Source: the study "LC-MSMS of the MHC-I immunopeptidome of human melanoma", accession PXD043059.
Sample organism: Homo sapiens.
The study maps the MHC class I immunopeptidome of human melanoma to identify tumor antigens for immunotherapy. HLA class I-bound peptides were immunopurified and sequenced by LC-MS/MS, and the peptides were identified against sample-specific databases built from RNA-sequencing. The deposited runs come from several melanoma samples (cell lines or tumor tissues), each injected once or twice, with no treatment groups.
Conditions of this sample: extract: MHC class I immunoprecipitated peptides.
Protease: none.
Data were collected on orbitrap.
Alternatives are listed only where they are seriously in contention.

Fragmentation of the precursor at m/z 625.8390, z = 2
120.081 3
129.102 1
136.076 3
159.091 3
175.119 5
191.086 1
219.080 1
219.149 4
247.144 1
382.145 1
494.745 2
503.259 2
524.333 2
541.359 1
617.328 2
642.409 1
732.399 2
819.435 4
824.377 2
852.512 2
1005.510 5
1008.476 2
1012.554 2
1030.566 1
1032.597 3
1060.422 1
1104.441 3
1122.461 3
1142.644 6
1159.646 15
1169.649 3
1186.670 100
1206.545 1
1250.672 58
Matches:
1. M(+15.99)AYNITPLRR - probable
Modified residues: oxidation on M1 | Mass error: +2.7 ppm | Taxon: Homo sapiens | Residues the ladder does not order: M1-A2, N4-I5, P7-R9
Labelled peaks: 1250.672 is precursor+, 175.119 is y1+, 136.076 is imm Y, 1032.597 is y8+, 617.328 is precursor-NH3++, 852.512 is y7-NH3+, 524.333 is y4-NH3+, 191.086 is a2+, 219.080 is b2+, 642.409 is y5+, 382.145 is b3+, 541.359 is y4+